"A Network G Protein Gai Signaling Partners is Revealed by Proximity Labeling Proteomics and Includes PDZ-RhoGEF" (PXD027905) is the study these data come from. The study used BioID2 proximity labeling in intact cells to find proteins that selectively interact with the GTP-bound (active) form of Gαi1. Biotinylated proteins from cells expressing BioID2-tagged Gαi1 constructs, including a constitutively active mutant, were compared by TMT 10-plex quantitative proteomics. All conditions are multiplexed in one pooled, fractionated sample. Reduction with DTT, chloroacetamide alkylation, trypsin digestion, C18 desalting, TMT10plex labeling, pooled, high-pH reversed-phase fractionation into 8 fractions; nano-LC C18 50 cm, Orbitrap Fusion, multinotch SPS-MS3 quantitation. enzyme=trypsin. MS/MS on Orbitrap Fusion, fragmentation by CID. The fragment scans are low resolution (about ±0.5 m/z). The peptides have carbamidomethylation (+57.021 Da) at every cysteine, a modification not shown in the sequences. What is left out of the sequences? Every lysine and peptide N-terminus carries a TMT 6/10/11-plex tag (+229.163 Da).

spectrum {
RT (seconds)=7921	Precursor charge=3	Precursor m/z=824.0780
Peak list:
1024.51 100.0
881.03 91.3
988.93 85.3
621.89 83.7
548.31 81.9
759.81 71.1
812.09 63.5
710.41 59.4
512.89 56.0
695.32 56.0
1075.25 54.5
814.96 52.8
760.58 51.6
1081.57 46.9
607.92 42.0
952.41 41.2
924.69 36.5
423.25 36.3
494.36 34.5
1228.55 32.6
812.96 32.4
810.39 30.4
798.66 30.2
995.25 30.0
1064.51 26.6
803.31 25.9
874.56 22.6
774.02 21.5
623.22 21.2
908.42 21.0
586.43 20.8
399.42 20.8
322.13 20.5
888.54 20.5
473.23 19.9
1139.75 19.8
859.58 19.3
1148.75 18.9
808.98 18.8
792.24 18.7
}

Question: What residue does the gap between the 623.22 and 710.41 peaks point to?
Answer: Taking the difference yields 87.19, in agreement with serine (S), residue mass 87.03.

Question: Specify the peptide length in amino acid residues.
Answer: It has 19 residues.

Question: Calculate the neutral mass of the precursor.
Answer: 2469.212 Da, calculated as (m/z − 1.00728) × 3.

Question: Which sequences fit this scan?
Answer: THLSEVQAFFENQSEATFR
Estimated confidence: confident

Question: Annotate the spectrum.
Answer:
| m/z | ion |
|---|---|
| 1024.51 | b7 or b16^2+ |
| 881.03 | b13^2+ |
| 988.93 | b15^2+ |
| 621.89 | b9^2+ |
| 548.31 | b8^2+ |
| 759.81 | b11^2+ |
| 710.41 | y6 |
| 512.89 | b7^2+ |
| 695.32 | b10^2+ |
| 1075.25 | b17^2+ |
| 1081.57 | y9 |
| 952.41 | y8 |
| 924.69 | b14^2+ |
| 423.25 | y3 |
| 494.36 | y4 |
| 1228.55 | y10 |
| 1064.51 | y9-17 |
| 623.22 | y5 |
| 399.42 | b5^2+ |
| 322.13 | y2 |
| 1139.75 | b18-18^2+ |
| 1148.75 | b18^2+ |

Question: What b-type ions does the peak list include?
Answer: b5, b7, b8, b9, b10, b11, b13, b14, b15, b17 and b18.